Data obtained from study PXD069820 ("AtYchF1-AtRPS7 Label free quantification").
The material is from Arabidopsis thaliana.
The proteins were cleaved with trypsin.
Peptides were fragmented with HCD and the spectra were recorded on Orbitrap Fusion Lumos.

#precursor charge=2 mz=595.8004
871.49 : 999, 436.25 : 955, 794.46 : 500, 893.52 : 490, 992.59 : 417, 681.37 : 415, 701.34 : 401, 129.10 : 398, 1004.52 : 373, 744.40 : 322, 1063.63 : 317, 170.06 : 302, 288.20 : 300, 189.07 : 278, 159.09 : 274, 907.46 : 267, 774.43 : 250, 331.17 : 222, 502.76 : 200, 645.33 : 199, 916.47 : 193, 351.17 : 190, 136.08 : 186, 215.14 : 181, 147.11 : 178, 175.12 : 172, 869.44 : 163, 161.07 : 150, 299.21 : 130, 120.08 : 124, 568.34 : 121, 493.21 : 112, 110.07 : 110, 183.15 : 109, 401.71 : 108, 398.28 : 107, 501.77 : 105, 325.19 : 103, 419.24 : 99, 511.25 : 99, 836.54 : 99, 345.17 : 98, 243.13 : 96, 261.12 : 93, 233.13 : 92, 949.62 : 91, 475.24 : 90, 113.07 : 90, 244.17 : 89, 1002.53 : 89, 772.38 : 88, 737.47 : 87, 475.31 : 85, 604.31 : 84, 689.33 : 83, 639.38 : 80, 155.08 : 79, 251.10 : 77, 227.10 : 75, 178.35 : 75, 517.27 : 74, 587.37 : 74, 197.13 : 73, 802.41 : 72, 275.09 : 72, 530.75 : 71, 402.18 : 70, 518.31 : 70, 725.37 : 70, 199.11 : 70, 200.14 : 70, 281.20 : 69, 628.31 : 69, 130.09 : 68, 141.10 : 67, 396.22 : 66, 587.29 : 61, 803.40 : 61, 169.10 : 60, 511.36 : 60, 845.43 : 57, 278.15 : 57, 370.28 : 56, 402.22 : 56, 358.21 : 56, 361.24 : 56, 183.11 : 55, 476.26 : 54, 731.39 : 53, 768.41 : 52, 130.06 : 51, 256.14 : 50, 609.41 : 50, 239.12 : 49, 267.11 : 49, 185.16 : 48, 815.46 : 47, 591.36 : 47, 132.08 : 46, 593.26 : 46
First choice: GMMPGIQDTLK 0.99
Molecular formula: C50H87N13O16S2; Calculated monoisotopic mass: 1189.5835 Da; Precursor error: +2.3 ppm; Backbone bonds with an ion: 5 of 10
Ions assigned:
147.11,y1+
361.24,y3+
774.43,y7+
871.49,y8+
436.25,y8++
1002.53,y9+
501.77,y9++
189.07,b2+
129.10,y1-H2O+
130.09,y1-NH3+
161.07,a2+
587.29,precursor-NH3++
396.22,int. PGIQ
511.25,int. PGIQD
Likely co-fragmented peptide: KAVVIYVPFR, charge 2, m/z 596.37; its peaks: y1+ 175.12, b2+ 200.14, b3+ 299.21, b4+ 398.28, y3+ 419.24, b5+ 511.36, y4+ 518.31, y5+ 681.37, y6+ 794.46, y7+ 893.52, y8+ 992.59, y9+ 1063.63